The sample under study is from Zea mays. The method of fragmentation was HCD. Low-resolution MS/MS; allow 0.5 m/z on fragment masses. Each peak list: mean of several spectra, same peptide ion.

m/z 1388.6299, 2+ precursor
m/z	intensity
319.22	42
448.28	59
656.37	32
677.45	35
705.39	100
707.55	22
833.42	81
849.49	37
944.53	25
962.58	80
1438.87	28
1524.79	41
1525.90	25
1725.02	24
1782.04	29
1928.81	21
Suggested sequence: GDFPEGFVFGAGASAYQIEGAWAEDGK
Confidence: 0.90
PTMs: none | Intensity explained: 72% | Backbone bonds with an ion: 7 of 26 | Residues whose order the peaks leave open: G1-V8, F9-A13, S14-I18, G20-A21, W22-A23, D25-K27
Fragment annotation: 319.22 is y3 +DGK; 448.28 is y4 +E; 705.39 is y6 +WA; 833.42 is y8 +GA; 962.58 is y9 +E; 1524.79 is y14; 849.49 is b8; 944.53 is y9-H2O; 1525.90 is y14 isotope